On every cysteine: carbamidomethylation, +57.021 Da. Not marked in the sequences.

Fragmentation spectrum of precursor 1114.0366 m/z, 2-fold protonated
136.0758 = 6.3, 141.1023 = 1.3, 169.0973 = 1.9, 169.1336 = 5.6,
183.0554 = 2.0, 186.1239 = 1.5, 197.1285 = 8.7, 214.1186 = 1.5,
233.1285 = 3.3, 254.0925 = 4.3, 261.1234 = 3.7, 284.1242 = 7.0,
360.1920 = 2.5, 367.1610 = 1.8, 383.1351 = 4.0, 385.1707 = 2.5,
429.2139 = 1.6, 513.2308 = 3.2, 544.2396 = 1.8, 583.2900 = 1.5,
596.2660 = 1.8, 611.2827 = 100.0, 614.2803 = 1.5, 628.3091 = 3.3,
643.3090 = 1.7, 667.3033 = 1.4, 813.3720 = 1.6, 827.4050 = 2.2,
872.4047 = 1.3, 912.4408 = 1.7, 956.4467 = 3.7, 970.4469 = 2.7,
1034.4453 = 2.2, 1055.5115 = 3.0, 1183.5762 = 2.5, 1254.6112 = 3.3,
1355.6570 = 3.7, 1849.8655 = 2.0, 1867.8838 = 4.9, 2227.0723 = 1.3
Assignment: NVEFTTYQGLTHSSSDAELK
Confidence in the match: weak
Close rivals: M(ox)LVSAASTANLTSHSLSSMFR, very weak
Observed mass: 2226.059 Da
Peak annotations for the first candidate:
136.0758 = 6.3 (Y immonium), 141.1023 = 1.3 (?), 169.0973 = 1.9 (?), 169.1336 = 5.6 (?),
183.0554 = 2.0 (?), 186.1239 = 1.5 (a2), 197.1285 = 8.7 (?), 214.1186 = 1.5 (b2),
233.1285 = 3.3 (?), 254.0925 = 4.3 (?), 261.1234 = 3.7 (?), 284.1242 = 7.0 (?),
360.1920 = 2.5 (?), 367.1610 = 1.8 (?), 383.1351 = 4.0 (?), 385.1707 = 2.5 (?),
429.2139 = 1.6 (?), 513.2308 = 3.2 (?), 544.2396 = 1.8 (?), 583.2900 = 1.5 (?),
596.2660 = 1.8 (?), 611.2827 = 100.0 (?), 614.2803 = 1.5 (?), 628.3091 = 3.3 (?),
643.3090 = 1.7 (?), 667.3033 = 1.4 (?), 813.3720 = 1.6 (?), 827.4050 = 2.2 (?),
872.4047 = 1.3 (?), 912.4408 = 1.7 (?), 956.4467 = 3.7 (y9-17), 970.4469 = 2.7 (?),
1034.4453 = 2.2 (?), 1055.5115 = 3.0 (?), 1183.5762 = 2.5 (?), 1254.6112 = 3.3 (b11),
1355.6570 = 3.7 (y13-17), 1849.8655 = 2.0 (?), 1867.8838 = 4.9 (y17-17), 2227.0723 = 1.3 (?)

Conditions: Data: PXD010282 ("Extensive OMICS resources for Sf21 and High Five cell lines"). Species listed for the study: Spodoptera frugiperda and Trichoplusia ni. Sample conditions: strain: Sf21; material: cells; extract: tryptic peptides, high pH reversed-phase prefractionated; method: MaxQuant Andromeda peak list, HCD FTMS. Peptides were produced with trypsin as the protease. Multiply charged fragments may be listed at their singly charged m/z, since the data were charge-deconvoluted.